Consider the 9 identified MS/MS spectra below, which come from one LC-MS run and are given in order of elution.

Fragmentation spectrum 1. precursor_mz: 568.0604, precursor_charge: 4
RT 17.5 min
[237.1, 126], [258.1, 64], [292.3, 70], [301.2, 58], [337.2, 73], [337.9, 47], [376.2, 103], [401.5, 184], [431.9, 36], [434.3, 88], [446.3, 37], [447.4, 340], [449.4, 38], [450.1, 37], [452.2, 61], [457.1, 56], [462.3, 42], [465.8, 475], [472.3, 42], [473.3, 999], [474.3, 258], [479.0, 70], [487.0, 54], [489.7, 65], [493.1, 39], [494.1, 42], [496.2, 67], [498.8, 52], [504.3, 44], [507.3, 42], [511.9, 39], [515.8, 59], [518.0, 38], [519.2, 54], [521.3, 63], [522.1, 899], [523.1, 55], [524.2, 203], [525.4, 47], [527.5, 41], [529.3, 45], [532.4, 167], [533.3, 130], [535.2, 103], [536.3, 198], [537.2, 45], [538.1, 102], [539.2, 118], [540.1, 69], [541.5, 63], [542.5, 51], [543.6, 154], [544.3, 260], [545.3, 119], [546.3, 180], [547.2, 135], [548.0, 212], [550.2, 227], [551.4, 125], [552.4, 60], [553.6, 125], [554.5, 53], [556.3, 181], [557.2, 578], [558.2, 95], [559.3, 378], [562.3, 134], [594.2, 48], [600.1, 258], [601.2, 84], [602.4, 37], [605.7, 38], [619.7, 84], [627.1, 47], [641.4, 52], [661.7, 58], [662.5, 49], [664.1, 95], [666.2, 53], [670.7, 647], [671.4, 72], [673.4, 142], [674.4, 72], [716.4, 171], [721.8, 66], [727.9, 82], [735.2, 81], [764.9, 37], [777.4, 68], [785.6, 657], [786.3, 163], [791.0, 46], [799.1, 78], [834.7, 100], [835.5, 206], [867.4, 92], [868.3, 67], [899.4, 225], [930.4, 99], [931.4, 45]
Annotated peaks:
376.2 y1
473.3 y2
237.1 y2^2
557.2 y7^2
670.7 y9^2
447.4 y9^3
735.2 y10^2
446.3 b2
673.4 b4
930.4 b6
465.8 b6^2
785.6 b11^2
899.4 b13^2
474.3 y2+i
674.4 b4+i
931.4 b6+i
Candidate: (+229.16)-ESVQQEPEREQVQPK(+229.16) (0.99)

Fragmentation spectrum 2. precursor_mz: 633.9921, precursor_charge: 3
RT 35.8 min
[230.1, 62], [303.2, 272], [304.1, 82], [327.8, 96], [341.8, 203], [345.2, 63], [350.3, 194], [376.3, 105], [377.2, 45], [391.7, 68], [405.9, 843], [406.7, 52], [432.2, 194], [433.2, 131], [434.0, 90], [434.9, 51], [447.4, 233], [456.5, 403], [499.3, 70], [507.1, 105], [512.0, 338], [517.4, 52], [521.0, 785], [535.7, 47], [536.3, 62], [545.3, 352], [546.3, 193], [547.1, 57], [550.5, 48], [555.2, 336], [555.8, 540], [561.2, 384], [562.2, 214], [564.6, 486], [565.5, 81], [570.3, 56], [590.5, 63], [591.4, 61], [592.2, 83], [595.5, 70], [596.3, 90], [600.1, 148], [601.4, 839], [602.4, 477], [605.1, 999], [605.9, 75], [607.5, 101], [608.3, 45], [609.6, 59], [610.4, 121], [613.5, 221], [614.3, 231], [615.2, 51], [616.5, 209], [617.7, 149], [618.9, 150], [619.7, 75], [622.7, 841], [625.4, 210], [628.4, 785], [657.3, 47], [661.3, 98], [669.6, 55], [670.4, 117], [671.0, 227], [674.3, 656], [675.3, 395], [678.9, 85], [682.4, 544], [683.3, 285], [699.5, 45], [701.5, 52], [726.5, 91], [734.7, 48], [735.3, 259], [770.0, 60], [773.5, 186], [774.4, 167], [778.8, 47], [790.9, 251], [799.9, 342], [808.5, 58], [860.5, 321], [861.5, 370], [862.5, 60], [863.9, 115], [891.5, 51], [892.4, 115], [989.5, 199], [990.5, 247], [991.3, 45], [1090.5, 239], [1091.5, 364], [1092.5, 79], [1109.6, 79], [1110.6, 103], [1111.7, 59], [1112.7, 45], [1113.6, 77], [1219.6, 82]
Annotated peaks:
303.2 y2
561.2 y4
674.3 y5
773.5 y6
860.5 y7
989.5 y8
1090.5 y9
345.2 b1
545.3 b3
682.4 b4
341.8 b4^2
405.9 b5^2
456.5 b6^2
521.0 b7^2
564.6 b8^2
614.3 b9^2
670.4 b10^2
657.3 y5-17
1109.6 b8-18
661.3 b10-18^2
517.4 a3
432.2 y3 or b2
735.3 y12^2 or b11^2
683.3 b4+i
Candidate: (+229.16)-DSLHQTESVLEEQR (0.99)

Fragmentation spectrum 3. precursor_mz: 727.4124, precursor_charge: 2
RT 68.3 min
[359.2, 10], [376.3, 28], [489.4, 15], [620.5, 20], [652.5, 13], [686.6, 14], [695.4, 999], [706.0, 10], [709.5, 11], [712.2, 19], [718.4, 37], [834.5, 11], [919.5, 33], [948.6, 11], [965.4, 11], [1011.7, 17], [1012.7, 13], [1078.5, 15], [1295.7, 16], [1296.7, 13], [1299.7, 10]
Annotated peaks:
376.3 y1
489.4 y2
620.5 y3
834.5 b5
965.4 b6
718.4 prec-18^2
Candidate: (+229.16)-EM(+15.99)SQLMLK(+229.16) (0.90)

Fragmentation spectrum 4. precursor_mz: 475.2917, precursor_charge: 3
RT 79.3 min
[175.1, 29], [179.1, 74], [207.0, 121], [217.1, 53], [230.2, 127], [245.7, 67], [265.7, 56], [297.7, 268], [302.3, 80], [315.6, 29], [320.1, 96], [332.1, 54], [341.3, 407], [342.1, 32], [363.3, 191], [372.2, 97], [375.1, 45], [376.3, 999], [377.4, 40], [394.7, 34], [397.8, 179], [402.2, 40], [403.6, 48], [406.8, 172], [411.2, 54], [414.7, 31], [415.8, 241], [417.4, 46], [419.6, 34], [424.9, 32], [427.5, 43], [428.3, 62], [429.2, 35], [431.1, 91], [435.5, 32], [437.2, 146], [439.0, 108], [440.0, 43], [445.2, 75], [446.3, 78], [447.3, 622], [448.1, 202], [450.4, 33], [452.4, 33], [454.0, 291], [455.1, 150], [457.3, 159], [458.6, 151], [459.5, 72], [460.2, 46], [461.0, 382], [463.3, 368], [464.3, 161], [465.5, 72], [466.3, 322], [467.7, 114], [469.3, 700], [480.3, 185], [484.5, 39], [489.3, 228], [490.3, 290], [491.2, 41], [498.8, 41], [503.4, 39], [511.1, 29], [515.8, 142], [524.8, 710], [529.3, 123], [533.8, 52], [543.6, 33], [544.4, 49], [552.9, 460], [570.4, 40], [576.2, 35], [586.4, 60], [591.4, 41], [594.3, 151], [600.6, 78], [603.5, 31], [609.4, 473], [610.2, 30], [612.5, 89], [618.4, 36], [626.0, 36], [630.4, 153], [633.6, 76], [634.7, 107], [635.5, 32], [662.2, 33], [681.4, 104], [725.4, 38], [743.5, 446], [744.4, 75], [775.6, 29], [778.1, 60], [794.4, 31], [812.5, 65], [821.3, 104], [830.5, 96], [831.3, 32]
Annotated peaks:
376.3 y1
447.3 y2
594.3 y3
297.7 y3^2
681.4 y4
341.3 y4^2
794.4 y5
397.8 y5^2
529.3 b3
630.4 b4
743.5 b5
372.2 b5^2
830.5 b6
415.8 b6^2
524.8 b8^2
363.3 b5-18^2
406.8 b6-18^2
480.3 b7-18^2
515.8 b8-18^2
469.3 prec-18^3
377.4 y1+i
448.1 y2+i
744.4 b5+i
Candidate: (+229.16)-SIVTLSM(+15.99)AK(+229.16) (0.99)

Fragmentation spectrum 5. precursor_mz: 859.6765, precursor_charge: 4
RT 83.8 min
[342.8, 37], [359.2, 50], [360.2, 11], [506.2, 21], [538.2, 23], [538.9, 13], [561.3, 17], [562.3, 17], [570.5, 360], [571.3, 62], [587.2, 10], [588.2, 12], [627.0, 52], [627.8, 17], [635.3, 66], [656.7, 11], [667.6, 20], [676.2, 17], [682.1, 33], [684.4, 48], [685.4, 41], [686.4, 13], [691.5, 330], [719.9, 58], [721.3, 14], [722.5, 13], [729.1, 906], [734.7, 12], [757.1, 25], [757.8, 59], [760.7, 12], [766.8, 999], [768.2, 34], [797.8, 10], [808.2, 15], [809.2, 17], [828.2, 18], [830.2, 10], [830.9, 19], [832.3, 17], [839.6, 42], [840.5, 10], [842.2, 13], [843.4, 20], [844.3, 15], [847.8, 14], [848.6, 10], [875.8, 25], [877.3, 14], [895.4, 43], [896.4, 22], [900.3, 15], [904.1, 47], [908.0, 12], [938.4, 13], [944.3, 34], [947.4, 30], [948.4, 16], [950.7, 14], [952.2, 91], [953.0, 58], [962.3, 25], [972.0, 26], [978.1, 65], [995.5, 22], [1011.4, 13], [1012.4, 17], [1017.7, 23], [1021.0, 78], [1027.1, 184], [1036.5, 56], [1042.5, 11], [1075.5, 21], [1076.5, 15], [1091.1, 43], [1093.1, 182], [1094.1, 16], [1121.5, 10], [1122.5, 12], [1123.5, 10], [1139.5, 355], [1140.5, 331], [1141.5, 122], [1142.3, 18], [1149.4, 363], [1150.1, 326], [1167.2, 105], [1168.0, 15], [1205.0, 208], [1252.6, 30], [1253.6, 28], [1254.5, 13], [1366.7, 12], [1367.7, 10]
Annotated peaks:
506.2 y4
895.4 y8
1139.5 y10
570.5 y10^2
1252.6 y11
627.0 y11^2
947.4 b6
839.6 b12^2
952.2 b14^2
691.5 b16^3
729.1 b17^3
1149.4 b18^2
1027.1 b16-18^2
896.4 y8+i
948.4 b6+i
1253.6 y11+i
Candidate: (+229.16)-ENDEDDVHQRPLPQPALLPM(+15.99)SSNTFPSR (0.99)

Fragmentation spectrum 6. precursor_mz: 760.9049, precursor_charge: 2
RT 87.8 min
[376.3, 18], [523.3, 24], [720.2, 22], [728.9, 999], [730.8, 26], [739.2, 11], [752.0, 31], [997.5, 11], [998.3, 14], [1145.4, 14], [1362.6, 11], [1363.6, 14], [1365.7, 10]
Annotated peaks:
376.3 y1
523.3 y2
1145.4 b7
752.0 prec-18^2
Candidate: (+229.16)-FM(+15.99)C(+57.02)NTVFK(+229.16) (0.90)

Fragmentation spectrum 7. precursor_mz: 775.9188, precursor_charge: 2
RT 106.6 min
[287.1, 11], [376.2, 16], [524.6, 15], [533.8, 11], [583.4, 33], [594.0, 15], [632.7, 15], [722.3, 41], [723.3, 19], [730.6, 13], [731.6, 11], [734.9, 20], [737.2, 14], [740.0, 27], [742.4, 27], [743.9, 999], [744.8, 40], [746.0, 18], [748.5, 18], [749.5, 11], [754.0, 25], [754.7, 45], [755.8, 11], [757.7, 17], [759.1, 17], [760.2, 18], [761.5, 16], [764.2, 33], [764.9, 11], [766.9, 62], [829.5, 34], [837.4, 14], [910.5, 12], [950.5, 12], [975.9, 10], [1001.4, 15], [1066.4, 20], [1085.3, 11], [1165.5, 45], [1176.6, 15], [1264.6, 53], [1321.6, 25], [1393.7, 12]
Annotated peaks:
829.5 y7
722.3 b4
766.9 prec-18^2
723.3 b4+i
Candidate: (+229.16)-ETM(+15.99)DVLLEISR (0.90)

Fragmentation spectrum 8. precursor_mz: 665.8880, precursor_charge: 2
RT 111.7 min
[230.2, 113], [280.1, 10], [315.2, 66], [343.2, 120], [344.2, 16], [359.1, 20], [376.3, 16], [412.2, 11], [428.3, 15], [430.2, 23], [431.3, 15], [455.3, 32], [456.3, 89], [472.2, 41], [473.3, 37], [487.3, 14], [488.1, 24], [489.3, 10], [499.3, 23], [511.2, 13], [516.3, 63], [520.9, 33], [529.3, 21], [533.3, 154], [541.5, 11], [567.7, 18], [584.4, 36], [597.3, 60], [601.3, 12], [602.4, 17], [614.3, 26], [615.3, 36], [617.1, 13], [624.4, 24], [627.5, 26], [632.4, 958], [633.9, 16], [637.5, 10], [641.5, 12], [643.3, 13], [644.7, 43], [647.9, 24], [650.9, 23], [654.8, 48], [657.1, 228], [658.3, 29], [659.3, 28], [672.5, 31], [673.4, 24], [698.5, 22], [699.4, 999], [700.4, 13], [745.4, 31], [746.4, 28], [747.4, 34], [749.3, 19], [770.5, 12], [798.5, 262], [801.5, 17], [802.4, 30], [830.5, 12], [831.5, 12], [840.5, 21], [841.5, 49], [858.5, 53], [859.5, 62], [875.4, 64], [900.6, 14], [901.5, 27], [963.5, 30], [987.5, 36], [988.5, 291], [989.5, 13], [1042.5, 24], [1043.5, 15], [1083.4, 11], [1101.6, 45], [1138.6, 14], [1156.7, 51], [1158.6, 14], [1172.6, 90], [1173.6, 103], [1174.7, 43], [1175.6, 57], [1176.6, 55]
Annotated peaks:
533.3 y4
632.4 y5
747.4 y6
875.4 y7
988.5 y8
343.2 b1
456.3 b2
584.4 b3
699.4 b4
798.5 b5
1042.5 b7
1156.7 b8
516.3 y4-17
614.3 y5-18
615.3 y5-17
315.2 a1
657.1 prec-18^2
700.4 b4+i
989.5 y8+i
1043.5 b7+i
Candidate: (+229.16)-ILQDVPFNR (0.99)

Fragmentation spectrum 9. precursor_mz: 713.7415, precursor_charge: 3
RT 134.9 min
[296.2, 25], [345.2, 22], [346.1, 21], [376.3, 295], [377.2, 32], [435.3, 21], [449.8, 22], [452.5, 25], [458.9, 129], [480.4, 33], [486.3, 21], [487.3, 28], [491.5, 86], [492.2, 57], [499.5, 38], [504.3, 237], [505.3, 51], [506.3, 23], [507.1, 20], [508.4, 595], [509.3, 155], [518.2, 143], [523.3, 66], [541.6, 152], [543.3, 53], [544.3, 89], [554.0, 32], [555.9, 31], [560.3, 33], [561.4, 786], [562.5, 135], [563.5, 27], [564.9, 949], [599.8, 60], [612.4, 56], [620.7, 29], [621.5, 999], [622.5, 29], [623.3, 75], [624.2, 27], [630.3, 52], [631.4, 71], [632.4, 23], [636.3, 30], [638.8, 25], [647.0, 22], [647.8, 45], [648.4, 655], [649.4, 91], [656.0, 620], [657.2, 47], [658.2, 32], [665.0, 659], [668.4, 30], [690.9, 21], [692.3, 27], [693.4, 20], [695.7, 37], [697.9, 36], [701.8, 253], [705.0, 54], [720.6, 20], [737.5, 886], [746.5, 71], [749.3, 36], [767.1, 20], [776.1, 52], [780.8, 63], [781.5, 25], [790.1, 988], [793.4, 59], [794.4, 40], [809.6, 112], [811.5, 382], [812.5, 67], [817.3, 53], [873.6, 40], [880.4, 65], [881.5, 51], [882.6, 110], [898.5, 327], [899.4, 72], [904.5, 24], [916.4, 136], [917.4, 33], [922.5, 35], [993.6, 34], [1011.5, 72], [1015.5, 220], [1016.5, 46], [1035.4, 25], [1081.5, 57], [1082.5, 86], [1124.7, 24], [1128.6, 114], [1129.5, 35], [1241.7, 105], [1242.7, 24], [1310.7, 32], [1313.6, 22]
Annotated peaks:
376.3 y1
504.3 y2
561.4 y3
648.4 y4
811.5 y5
898.5 y6
1011.5 y7
1124.7 y8
544.3 b3
817.3 b6
916.4 b7
458.9 b7^2
1015.5 b8
508.4 b8^2
1128.6 b9
564.9 b9^2
1241.7 b10
621.5 b10^2
665.0 b11^2
790.1 b13^2
882.6 b15^2
486.3 y2-18
487.3 y2-17
793.4 y5-18
993.6 y7-18
656.0 b11-18^2
737.5 b12-18^2
809.6 b14-18^2
377.2 y1+i
505.3 y2+i
562.5 y3+i
649.4 y4+i
812.5 y5+i
899.4 y6+i
917.4 b7+i
1016.5 b8+i
1129.5 b9+i
1242.7 b10+i
Candidate: (+229.16)-VNTSEGVVLLSYSGQK(+229.16) (0.99)

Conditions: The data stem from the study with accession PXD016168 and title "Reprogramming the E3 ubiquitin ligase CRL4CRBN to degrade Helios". The biological material was derived from Homo sapiens. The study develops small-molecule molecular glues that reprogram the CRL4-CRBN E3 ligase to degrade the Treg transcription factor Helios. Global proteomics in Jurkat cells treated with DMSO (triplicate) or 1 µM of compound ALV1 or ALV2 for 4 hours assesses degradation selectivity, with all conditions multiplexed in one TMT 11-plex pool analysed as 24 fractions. Experimental condition: run type: fraction series; strain: Jurkat; material: cells; health: T-cell acute lymphoblastic leukemia cell line; time: 4 hours; tmt channels: vehicle (DMSO) x3, ALV1 1 µM, ALV2 1 µM; fraction: 2. Proteolysis was carried out with trypsin. Spectra from Orbitrap Fusion Lumos, fragmentation method CID. Expect fragment mass errors of up to 0.5 m/z.